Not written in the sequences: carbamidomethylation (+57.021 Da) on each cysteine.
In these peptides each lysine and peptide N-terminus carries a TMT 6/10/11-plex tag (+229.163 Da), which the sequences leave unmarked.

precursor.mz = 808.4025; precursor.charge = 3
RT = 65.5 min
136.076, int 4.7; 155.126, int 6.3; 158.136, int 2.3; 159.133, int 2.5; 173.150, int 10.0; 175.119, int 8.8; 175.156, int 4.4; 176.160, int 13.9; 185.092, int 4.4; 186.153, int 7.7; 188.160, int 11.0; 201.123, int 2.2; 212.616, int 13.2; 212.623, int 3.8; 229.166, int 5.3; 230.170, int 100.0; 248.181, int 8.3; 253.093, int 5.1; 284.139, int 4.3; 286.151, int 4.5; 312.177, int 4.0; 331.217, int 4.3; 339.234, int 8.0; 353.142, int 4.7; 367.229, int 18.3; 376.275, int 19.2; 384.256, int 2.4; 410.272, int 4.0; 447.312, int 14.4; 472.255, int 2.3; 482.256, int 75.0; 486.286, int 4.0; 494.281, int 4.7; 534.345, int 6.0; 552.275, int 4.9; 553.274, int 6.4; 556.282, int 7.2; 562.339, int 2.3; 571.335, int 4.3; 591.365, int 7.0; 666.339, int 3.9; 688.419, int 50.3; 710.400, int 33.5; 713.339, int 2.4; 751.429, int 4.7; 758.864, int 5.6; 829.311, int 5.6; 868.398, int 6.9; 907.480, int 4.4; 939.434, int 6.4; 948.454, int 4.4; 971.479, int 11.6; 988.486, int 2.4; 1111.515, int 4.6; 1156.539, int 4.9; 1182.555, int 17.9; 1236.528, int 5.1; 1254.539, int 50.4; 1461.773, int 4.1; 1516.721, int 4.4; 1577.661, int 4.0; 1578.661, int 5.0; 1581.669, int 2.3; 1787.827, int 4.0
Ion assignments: 230.17 is cleaved tag, 482.26 is b2, 688.42 is y5, 376.28 is y1, 367.23 is b1, 447.31 is y2, 971.48 is y16++, 339.23 is a1, 591.37 is y4, 868.40 is b13++, 534.35 is y3, 758.86 is y12++, 136.08 is imm Y, 1516.72 is y12, 907.48 is b6, 666.34 is b4, 988.49 is y7
Interpretation: HDPSLQPWSASYDPGSAK and a sodium ion in place of a proton (+21.982 Da), position not fixed by the fragments
Conf.: very likely, 90%
From protein: Carbonic anhydrase 3 (Ca3, P16015) | Taxon: Mus musculus | Observed mass: 2422.186 Da

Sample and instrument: Origin (species): Mus musculus. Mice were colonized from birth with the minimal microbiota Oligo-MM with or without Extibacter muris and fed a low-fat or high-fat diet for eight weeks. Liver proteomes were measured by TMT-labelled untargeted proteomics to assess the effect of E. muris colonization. Conditions of this sample: material: liver. Protein cleavage by trypsin. Instrument for these spectra: Q Exactive HF.